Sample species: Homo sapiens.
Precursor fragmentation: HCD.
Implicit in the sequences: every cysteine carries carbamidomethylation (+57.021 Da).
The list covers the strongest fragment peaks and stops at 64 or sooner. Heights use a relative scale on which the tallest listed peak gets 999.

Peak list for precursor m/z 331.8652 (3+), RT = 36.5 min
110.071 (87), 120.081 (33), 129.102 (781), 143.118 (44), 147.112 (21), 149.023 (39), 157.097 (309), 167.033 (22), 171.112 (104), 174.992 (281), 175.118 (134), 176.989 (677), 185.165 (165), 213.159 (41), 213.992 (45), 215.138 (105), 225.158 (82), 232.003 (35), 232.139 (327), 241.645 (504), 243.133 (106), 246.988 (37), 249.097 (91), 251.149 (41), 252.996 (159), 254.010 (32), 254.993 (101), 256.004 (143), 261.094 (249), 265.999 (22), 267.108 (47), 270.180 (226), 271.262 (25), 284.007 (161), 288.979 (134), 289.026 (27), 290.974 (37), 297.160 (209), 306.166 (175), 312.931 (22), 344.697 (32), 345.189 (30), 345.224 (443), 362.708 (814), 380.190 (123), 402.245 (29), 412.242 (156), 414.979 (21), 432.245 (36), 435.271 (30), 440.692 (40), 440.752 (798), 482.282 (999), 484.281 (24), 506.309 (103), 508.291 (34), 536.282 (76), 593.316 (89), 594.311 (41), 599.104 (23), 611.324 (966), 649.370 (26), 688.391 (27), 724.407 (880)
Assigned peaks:
175.12: y1 +R
232.14: y2 +G
345.22: y3 +I
482.28: y4 +H
241.65: y4(2+)
611.32: y5 +E
306.17: y5(2+)
724.41: y6 +L
362.71: y6(2+)
412.24: y7(2+) +V
440.75: y8(2+) +G
171.11: b2 +IG
270.18: b3 +V
649.37: b6 +LEH
593.32: y5-H2O
297.16: y5-H2O(2+)
143.12: a2
129.10: int(GV-CO)
157.10: int(GV)
185.17: int(VL-CO)
213.16: int(VL)
215.14: int(LE-CO)
243.13: int(LE)
249.10: int(EH-H2O)
251.15: int(HI)
267.11: int(EH)
380.19: int(LEH)
110.07: imm. H
Proposed peptide: IGVLEHIGR 0.99
PTMs: none
Elemental formula: C44H76N14O12
Calculated mass: 992.5767 Da
Precursor error: -3.0 ppm
Share of listed intensity explained: 75%
Bonds covered: 8 of 8
Taxon: Homo sapiens
Order not shown by the fragments: none